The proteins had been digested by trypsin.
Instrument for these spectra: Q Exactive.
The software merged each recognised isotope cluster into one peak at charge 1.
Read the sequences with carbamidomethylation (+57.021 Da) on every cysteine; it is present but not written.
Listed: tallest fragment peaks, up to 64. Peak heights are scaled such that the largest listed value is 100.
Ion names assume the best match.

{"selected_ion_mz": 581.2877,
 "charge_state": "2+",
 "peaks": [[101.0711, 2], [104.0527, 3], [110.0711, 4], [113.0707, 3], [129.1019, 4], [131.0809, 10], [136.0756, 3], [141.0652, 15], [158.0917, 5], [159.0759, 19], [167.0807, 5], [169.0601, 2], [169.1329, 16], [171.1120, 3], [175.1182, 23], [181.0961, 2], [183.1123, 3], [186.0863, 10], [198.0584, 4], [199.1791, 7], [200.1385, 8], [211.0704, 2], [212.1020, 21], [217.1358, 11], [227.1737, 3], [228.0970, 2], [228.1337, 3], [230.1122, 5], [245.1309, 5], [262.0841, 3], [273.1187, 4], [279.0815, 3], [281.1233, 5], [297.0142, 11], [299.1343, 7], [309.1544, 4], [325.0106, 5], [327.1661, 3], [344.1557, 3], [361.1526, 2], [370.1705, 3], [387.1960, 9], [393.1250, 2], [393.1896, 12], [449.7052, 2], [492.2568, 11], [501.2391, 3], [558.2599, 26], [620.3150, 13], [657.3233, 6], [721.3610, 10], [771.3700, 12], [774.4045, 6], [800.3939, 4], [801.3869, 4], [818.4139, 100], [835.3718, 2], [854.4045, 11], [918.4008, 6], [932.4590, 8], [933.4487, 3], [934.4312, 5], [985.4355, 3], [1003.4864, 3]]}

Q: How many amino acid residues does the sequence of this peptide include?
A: Residues: 11.

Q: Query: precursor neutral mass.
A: The calculation (m/z − 1.00728) × 2 returns 1160.561 Da.

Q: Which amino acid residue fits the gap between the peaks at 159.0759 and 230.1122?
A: They sit 71.0363 apart, and that matches alanine (A) (residue mass 71.0371).

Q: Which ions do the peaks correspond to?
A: 818.4139 (y_7), 175.1182 (y_1), 212.1020 (b_3-H2O), 159.0759 (b_2), 141.0652 (b_2-H2O), 620.3150 (y_5), 393.1896 (y_3), 492.2568 (y_4), 131.0809 (a_2), 721.3610 (y_6), 186.0863 (internal-AN), 200.1385 (internal-QV-CO), 932.4590 (y_8), 158.0917 (y_1-NH3), 230.1122 (b_3), 801.3869 (y_7-NH3), 273.1187 (internal-SAN), 309.1544 (internal-PTQ-H2O), 327.1661 (internal-PTQ), 104.0527 (imm M), 370.1705 (internal-SANP), 344.1557 (b_4), 228.1337 (internal-QV), 1003.4864 (y_9), 101.0711 (imm Q)

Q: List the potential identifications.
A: ASANPTQVSMR
Confidence: 99%

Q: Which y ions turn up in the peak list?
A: y1, y3, y4, y5, y6, y7, y8 and y9.

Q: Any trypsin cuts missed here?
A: Missed cleavages: none.

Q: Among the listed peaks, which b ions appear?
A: b2, b3 and b4.